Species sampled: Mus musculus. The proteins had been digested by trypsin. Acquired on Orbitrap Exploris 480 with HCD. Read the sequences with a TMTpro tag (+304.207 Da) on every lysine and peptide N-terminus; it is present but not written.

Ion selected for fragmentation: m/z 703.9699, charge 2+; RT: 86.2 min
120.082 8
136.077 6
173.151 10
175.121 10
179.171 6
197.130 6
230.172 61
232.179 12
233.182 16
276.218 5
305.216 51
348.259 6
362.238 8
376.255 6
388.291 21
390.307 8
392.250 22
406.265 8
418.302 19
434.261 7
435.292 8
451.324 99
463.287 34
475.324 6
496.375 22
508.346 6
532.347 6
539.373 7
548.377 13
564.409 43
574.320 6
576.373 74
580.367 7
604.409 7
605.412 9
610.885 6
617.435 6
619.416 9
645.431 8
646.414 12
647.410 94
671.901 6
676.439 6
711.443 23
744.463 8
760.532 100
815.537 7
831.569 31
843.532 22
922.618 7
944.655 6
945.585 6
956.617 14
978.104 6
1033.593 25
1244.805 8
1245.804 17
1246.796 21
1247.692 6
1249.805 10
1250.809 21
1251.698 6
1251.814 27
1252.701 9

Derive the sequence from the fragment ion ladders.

Taking the precursor at m/z 703.9699 with its charge of 2+, we get a neutral mass of 1405.925 Da.

Starting from water plus a proton (19.018), the y series reads from the C-terminus:
y1 451.324: +432.306 = K(+304.21)
y2 564.409: +113.085 = L/I
y4 760.532: +196.123 = perhaps P + V (order unknown)
y5 831.569: +71.037 = A
y6 944.655: +113.086 = L/I
Difference between MH+ and the last y ion: 462.28 = perhaps A + S, or G + T, after taking off the terminal +304.21 (order unknown)

b ions read from the N-terminal end; the starting point is a proton (1.007):
b1 392.250: +391.243 = S with the terminal +304.21
b2 463.287: +71.037 = A
b3 576.373: +113.086 = L/I
b4 647.410: +71.037 = A
b5 744.463: +97.053 = P
b6 843.532: +99.069 = V
b7 956.617: +113.085 = L/I
Step from the last b ion to MH+ less water: 432.30 = K(+304.21)

Answer: the peptide is SALAPVIK, with calculated mass 1405.915 Da. Caveat: nothing in these steps tells L from I.

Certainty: 0.99
Fragment ions: 197.130 (internal PV), 305.216 (whole tag), 392.250 (b1), 435.292 (a2), 451.324 (y1), 463.287 (b2), 508.346 (y7 2+), 548.377 (a3), 564.409 (y2), 576.373 (b3), 619.416 (a4), 647.410 (b4), 744.463 (b5), 760.532 (y4), 815.537 (a6), 831.569 (y5), 843.532 (b6), 944.655 (y6), 956.617 (b7)